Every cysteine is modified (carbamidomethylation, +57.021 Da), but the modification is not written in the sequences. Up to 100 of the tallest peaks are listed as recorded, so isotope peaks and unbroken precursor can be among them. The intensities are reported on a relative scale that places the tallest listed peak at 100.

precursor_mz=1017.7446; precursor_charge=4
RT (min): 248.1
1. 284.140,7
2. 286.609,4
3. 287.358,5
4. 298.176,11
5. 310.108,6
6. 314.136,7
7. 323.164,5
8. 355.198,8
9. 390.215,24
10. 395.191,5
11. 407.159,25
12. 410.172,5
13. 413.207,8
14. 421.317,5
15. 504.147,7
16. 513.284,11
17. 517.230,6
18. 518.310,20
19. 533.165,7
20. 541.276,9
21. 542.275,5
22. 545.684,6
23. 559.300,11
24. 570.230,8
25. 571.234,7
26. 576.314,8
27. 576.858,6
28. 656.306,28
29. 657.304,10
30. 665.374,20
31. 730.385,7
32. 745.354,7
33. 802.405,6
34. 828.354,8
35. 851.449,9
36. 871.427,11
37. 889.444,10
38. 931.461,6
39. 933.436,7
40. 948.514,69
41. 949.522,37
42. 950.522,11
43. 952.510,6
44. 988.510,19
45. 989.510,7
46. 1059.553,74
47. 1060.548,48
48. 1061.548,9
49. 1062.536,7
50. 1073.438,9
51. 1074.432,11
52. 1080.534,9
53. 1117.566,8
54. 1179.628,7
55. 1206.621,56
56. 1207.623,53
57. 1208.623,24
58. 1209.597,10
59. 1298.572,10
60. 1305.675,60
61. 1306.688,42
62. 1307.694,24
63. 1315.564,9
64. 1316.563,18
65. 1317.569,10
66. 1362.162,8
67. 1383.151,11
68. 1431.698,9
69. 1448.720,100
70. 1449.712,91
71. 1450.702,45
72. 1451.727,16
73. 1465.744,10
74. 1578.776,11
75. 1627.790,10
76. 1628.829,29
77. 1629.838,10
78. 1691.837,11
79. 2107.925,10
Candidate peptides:
1. KIGYNPDTVAFVPISGWN(deam)GDNMLEPSANMPWFKGWK, 65%
2. KIGYNPDTVAFVPISGWNGDN(deam)MLEPSANMPWFKGWK, 15%
3. KIGYNPDTVAFVPISGWNGDNMLEPSANMPWFKGWK isolated at M+1, 5%
Peak labels for the first candidate: 284.14 is internal PW; 298.18 is internal PIS; 314.14 is internal PDT; 355.20 is internal PISG; 390.22 is y3; 413.21 is internal PDTV; 518.31 is y4; 541.28 is internal PISGW; 542.28 is internal PISGW isotope; 559.30 is internal PWFK; 576.31 is b5; 656.31 is internal PISGWN(deam); 657.30 is internal PISGWN(deam) isotope; 665.37 is y5; 802.41 is internal PWFKGW; 851.45 is y6; 871.43 is b8-H2O; 889.44 is b8; 948.51 is y7; 949.52 is y7 isotope; 950.52 is y7 2nd isotope; 988.51 is b9; 989.51 is b9 isotope; 1059.55 is b10; 1060.55 is b10 isotope; 1061.55 is b10 2nd isotope; 1062.54 is y8-NH3; 1206.62 is b11; 1207.62 is b11 isotope; 1208.62 is b11 2nd isotope; 1305.68 is b12; 1306.69 is b12 isotope; 1307.69 is b12 2nd isotope; 1431.70 is y25^2; 1448.72 is y12; 1449.71 is y12 isotope

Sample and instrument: Species of origin: Homo sapiens. Sample conditions: material: colon mucosa biopsy (sigmoid); clinical group: ulcerative colitis (non-inflamed tissue); method: nanoLC C18, Q Exactive Plus, positive DDA, label-free. Digest: trypsin. Fragmentation was done with HCD.